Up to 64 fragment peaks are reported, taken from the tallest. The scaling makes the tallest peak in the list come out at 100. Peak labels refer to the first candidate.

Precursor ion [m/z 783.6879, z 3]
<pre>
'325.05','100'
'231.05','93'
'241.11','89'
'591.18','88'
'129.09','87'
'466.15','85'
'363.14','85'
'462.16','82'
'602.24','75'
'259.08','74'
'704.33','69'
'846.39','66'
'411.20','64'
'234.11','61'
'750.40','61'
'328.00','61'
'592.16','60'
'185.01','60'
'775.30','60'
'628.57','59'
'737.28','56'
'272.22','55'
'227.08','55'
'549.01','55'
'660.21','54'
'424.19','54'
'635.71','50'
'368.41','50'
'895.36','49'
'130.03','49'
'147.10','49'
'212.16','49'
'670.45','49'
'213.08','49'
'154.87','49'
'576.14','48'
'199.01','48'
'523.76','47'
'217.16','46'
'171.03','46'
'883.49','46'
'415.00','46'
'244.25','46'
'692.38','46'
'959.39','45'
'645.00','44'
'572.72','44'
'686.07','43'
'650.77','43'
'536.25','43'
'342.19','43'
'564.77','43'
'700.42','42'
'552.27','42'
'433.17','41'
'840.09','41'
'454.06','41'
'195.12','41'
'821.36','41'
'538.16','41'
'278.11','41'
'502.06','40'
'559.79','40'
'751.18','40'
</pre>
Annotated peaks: y1 = 147.10, y2 = 234.11, y3 = 363.14, y4 = 462.16, y5 = 591.18, y6 = 704.33, y7 = 775.30, y8 = 846.39, y9 = 959.39, y13^2+ = 692.38, b2 = 259.08, b10^2+ = 552.27, y1-H2O = 129.09, b18-H3PO4^2+ = 895.36, a2 = 231.05
Suggested sequence: EESTGPS(ph)PTHTGELAAIEVESK (possible); else EES(ph)TGPSPTHTGELAAIEVESK (unlikely); else EEST(ph)GPSPTHTGELAAIEVESK (unlikely)
Localization is not certain.

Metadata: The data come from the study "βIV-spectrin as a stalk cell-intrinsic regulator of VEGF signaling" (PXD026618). The sample was sourced from Mus musculus. Cell lysates in-gel digested with trypsin or in-solution digested with sequential TiO2/Fe-NTA phosphopeptide enrichment (n=3 per group); nanoLC-ESI-MS/MS positive mode on Orbitrap Fusion Lumos; Mascot/Scaffold search, Progenesis label-free quantification. Sample conditions: material: endothelial cells; extract: phosphopeptide enrichment, Fe-NTA. Recorded on Orbitrap Fusion Lumos. Fragments were measured at unit resolution, so match them within 0.5 m/z.